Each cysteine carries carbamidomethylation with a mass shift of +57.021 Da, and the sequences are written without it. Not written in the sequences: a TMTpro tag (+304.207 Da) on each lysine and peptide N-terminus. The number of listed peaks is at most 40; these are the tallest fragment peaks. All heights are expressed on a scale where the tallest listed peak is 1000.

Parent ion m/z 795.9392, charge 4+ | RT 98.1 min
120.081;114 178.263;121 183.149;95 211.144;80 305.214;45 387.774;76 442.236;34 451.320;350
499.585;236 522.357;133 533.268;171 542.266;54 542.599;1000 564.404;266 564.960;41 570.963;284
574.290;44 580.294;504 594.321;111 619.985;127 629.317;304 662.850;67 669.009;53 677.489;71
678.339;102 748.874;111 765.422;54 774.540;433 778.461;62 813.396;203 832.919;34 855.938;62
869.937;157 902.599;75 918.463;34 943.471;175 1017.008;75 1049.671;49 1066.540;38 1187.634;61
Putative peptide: RPQTVEGDHGDEIFFVFGAPLLK
Estimated probability: 99%
Formula: C135[13C]14H228N32[15N]4O40
Calculated mass: 3179.7265 Da
Precursor mass error: +0.4 ppm
Cleavages seen: 13 of 22
Source protein: Carboxylesterase 1C (Ces1c, P23953)
Protein positions: 447-469
Organism: Mus musculus
Neutral mass: 3179.728 Da
Order not shown by the fragments: R1-D8, G10-D11, G18-A19
Matched peaks:
Imm-F: 120.081
internal-PL-CO: 183.149
internal-PL: 211.144
whole tag: 305.214
y4(2+): 387.774
b9(3+): 442.236
y1: 451.320
b11(3+): 499.585
b12(3+): 542.599
y2: 564.404
b13(3+): 580.294
b8(2+): 594.321
b14(3+): 629.317
b9(2+): 662.850
y3: 677.489
b15(3+): 678.339
b11(2+): 748.874
y4: 774.540
b12(2+): 813.396
b13(2+): 869.937
y6: 902.599
b14(2+): 943.471
b15(2+): 1017.008
y7: 1049.671
b16(2+): 1066.540
b8: 1187.634

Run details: The sample was sourced from Mus musculus. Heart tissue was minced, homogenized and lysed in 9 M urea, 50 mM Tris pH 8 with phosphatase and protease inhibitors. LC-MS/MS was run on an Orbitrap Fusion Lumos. Peptides were generated by digestion with trypsin. Acquisition: HCD on Orbitrap Fusion Lumos.